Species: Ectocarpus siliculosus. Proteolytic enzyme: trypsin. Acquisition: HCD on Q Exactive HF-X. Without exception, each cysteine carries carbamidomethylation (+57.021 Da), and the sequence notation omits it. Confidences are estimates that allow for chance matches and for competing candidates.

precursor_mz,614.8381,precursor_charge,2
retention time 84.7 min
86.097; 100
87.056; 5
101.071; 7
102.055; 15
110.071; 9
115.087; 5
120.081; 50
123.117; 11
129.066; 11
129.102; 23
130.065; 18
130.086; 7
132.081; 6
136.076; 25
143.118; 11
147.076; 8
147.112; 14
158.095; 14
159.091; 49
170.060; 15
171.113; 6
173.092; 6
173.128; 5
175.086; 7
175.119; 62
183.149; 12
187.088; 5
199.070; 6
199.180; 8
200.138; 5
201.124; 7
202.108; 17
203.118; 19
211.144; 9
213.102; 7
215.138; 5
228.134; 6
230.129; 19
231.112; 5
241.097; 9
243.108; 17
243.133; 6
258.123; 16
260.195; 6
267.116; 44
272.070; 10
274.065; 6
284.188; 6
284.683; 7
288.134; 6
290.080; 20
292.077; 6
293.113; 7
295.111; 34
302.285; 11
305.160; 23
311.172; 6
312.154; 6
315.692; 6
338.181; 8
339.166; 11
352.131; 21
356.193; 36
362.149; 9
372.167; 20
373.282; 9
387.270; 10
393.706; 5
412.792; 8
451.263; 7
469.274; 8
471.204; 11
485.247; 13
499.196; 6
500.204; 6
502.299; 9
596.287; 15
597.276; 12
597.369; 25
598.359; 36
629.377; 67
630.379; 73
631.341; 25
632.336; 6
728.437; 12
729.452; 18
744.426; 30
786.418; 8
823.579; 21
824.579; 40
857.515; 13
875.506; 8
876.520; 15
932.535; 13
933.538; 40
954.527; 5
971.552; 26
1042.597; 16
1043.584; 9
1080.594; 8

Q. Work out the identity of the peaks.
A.
y1 175.119
y3 387.270
y4 502.299
y5 631.341
y6 744.426
y7 857.515
y8 971.552
y9 1042.597
b2 258.123
b3 372.167
b4 485.247
y8-17 954.527
a2 230.129
imm. L/I 86.097
imm. N 87.056
imm. E 102.055
imm. W 159.091

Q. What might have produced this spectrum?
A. {"WANLIEDLVR": "near certain"}

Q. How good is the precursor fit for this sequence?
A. Error in ppm: +0.4 (calculated m/z 614.8379).